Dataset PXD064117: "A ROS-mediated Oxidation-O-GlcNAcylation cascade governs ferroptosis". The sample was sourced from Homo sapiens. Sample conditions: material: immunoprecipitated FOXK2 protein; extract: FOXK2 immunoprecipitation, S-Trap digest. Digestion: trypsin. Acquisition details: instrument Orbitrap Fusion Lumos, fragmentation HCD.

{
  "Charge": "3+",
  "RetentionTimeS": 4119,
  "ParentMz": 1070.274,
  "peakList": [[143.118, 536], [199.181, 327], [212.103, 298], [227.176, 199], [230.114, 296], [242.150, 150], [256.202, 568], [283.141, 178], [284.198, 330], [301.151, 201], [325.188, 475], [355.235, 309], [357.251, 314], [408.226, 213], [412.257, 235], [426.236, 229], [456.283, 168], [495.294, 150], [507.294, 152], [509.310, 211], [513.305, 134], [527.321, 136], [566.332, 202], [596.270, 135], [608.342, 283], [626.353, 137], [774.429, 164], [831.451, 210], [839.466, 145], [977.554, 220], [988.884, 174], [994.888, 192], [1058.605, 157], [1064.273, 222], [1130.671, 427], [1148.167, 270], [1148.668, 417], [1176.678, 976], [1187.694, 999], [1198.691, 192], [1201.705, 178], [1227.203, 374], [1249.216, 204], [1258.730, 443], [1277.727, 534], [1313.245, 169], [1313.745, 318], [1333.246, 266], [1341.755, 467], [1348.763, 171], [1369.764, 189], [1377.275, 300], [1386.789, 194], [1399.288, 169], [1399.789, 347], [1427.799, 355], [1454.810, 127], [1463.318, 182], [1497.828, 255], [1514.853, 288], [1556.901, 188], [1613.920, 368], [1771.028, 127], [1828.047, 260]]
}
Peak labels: {"199.181": "a2", "212.103": "int QT-H2O", "227.176": "b2", "230.114": "int QT", "242.150": "int IQ", "283.141": "int QTA-H2O", "301.151": "int QTA", "325.188": "int PVQ", "355.235": "b3", "357.251": "y3", "426.236": "int TPVQ", "456.283": "b4", "509.310": "b5-H2O", "527.321": "b5", "626.353": "int PVQTVT", "839.466": "b8-H2O", "977.554": "y8", "994.888": "y27^3", "1064.273": "precursor-H2O^3", "1176.678": "y21^2", "1187.694": "y10", "1227.203": "y22^2", "1258.730": "y11", "1277.727": "y23^2", "1333.246": "y24-NH3^2", "1341.755": "y24^2", "1369.764": "y12-NH3", "1377.275": "y25^2", "1386.789": "y12", "1427.799": "y26^2", "1497.828": "y13-NH3", "1514.853": "y13", "1613.920": "y14", "1828.047": "y16"}
Rank 1: IIQTAQTTPVQTVTIVQQAPLGQH(cam)QLPIK
Probability correct: 70%
Precursor neutral mass: 3207.800 Da